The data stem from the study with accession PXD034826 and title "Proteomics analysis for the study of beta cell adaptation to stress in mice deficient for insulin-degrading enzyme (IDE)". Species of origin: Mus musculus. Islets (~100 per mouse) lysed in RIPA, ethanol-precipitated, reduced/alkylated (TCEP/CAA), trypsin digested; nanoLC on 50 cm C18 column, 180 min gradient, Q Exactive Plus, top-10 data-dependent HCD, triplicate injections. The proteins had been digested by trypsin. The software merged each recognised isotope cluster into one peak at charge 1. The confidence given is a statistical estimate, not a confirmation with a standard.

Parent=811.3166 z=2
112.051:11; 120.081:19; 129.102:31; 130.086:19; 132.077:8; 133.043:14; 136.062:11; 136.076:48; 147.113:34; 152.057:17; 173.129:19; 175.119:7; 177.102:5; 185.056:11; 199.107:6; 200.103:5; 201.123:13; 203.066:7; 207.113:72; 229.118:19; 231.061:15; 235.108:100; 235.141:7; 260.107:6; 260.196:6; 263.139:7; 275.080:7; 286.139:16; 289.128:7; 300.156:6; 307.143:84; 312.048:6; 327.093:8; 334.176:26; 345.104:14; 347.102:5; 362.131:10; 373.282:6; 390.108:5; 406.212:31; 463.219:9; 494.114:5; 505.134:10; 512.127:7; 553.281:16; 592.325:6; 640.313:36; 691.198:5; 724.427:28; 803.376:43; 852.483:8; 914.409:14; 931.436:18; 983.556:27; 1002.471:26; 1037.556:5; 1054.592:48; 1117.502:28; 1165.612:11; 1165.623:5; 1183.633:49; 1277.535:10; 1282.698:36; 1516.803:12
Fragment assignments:
235.11,int SF
307.14,y2
207.11,int SF-28
136.08,immonium Y
803.38,y6
640.31,y5
147.11,y1
406.21,y3
129.10,y1-18
1117.50,y9
1002.47,y8
334.18,int SFV
120.08,immonium F
130.09,y1-17
931.44,y7
553.28,y4
231.06,b2
345.10,b3
133.04,immonium C(cam)
914.41,y7-17
1277.54,y10
505.13,b4
327.09,b3-18
203.07,a2
275.08,int NC[Carbamidomethyl]
260.11,int VC[Carbamidomethyl]
691.20,b6
390.11,int DNC[Carbamidomethyl]
200.10,int AQ
347.10,int C[Carbamidomethyl]DA
Rank 1: DDNC[Carbamidomethyl]DAQYSFVC[Carbamidomethyl]K, probability 99%
PTMs: carbamidomethylation on C4 and carbamidomethylation on C12; Error: +0.1 ppm; Share of listed intensity explained: 63%; Backbone bonds with an ion: 11 of 12; Species: Mus musculus; Order taken from the database: none